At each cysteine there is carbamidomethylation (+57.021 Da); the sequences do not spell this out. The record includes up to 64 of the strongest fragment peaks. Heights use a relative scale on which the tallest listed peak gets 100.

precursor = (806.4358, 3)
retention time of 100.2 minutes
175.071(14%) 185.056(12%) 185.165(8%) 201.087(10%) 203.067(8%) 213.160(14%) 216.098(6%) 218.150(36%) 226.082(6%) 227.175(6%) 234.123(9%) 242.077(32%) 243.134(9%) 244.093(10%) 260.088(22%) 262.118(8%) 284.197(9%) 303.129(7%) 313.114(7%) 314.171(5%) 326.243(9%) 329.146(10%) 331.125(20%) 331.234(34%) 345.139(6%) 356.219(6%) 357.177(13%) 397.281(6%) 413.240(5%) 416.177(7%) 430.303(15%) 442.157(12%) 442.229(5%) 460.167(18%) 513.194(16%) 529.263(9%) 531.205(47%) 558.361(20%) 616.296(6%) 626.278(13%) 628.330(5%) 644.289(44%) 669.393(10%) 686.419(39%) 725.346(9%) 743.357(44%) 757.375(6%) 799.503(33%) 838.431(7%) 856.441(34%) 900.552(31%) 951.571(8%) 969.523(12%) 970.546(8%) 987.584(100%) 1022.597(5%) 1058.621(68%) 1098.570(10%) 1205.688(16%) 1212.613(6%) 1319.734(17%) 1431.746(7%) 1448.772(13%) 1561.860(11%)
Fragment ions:
- y2+, 218.150
- y3+, 331.234
- y4+, 430.303
- y5+, 558.361
- y6+, 686.419
- y7+, 799.503
- y8+, 900.552
- y9+, 987.584
- y10+, 1058.621
- y11+, 1205.688
- y12+, 1319.734
- y13+, 1448.772
- y14+, 1561.860
- b2+, 203.067
- b3+, 260.088
- b4+, 331.125
- b5+, 460.167
- b6+, 531.205
- b7+, 644.289
- b8+, 743.357
- b9+, 856.441
- b10+, 969.523
- b11+, 1098.570
- b12+, 1212.613
- y6-NH3+, 669.393
- y13-NH3+, 1431.746
- b2-H2O+, 185.056
- b3-H2O+, 242.077
- b4-H2O+, 313.114
- b5-H2O+, 442.157
- b6-H2O+, 513.194
- b7-H2O+, 626.278
- b8-H2O+, 725.346
- b9-H2O+, 838.431
- a2+, 175.071
- a4+, 303.129
- a7+, 616.296
- int(IV-CO), 185.165
- int(AE), 201.087
- int(IV), 213.160
- int(SGA), 216.098
- int(EN-H2O), 226.082
- int(IL), 227.175
- int(NF-CO), 234.123
- int(LE), 243.134
- int(EN), 244.093
- int(NF), 262.118
- int(AIV), 284.197
- int(EAI), 314.171
- int(IVI), 326.243
- int(GAEA), 329.146
- int(SGAE), 345.139
- int(ILE), 356.219
- int(LEN), 357.177
- int(AIVI), 397.281
- int(EAIV), 413.240
Match: DSGAEAIVILENFASTLQQVLAK, probability 0.99
Monoisotopic mass: 2416.2850 Da; Precursor error: +0.3 ppm; Matched intensity: 95%; Backbone bonds with an ion: 20 of 22; Order taken from the database: D1-S2, A22-K23

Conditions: The sample is from Cupriavidus necator H16. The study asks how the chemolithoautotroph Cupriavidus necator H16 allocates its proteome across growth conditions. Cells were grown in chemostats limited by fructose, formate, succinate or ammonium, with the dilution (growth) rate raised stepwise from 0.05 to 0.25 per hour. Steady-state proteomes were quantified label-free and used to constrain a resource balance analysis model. Experimental condition: strain: H16 (DSM 428); genome: GCA_000009285.2; material: whole cells; setting: chemostat steady state; medium: minimal medium, ammonium limitation (fructose carbon source); dilution rate: 0.20 per hour. Enzymatic digestion was performed using trypsin. The measurements used Q Exactive HF as the mass spectrometer and HCD for fragmentation.